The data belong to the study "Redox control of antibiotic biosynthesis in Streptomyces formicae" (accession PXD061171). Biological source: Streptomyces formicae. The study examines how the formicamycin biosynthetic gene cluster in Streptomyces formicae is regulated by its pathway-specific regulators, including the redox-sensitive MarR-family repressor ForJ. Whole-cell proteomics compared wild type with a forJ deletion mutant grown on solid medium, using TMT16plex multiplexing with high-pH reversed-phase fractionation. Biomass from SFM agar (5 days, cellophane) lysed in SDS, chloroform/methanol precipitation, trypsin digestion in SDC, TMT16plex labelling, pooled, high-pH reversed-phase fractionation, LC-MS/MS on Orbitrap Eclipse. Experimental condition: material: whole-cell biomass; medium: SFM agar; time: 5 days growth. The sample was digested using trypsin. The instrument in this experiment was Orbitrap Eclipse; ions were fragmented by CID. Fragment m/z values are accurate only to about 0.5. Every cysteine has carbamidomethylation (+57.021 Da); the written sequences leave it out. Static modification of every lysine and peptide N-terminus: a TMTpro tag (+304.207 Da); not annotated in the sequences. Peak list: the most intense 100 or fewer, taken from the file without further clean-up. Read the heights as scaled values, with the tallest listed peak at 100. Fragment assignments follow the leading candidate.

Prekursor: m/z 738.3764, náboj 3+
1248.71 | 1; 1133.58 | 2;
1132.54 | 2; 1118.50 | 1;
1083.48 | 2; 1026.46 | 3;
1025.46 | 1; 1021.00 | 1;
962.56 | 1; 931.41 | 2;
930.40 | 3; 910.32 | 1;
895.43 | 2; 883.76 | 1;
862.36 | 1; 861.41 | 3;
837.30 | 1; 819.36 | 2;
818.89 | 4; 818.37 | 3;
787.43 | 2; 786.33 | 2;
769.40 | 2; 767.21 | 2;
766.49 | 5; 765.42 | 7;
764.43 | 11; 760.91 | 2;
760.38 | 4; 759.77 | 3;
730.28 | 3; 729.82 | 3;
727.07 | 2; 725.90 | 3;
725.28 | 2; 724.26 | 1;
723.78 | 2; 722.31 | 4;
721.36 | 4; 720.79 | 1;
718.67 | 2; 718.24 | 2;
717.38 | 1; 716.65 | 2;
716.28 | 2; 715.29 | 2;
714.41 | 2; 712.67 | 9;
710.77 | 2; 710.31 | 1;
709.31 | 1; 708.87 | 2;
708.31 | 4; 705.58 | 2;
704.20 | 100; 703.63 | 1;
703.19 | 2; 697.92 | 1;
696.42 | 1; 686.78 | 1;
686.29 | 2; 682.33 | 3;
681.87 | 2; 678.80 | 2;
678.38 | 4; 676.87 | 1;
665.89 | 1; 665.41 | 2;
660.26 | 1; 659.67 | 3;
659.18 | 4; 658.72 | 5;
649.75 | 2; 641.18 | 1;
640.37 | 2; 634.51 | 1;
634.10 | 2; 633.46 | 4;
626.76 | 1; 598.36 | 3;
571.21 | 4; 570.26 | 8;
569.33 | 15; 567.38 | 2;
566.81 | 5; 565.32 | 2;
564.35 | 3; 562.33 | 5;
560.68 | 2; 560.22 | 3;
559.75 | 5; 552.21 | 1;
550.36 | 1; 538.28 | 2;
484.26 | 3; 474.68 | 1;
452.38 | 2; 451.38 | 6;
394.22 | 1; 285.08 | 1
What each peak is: 569.33 y4, 682.33 y5 +I, 633.46 b3 +EAQ, 764.43 b4 +M, 861.41 b5 +P, 665.41 y5-NH3, 721.36 y6-H2O, 862.36 b5 isotope
Proposed sequence: EAQMPTGLDGGIGIPHCR
Confidence in the match: probable
Elemental formula: C87[13C]7H154N26[15N]2O29S2
Calculated monoisotopic mass: 2212.1053 Da
Mass error: +0.9 ppm
Intensity explained: 12%
Observed mass: 2212.107 Da
Order not fixed by the main ion series: E1-Q3, T6-G13, P15-R18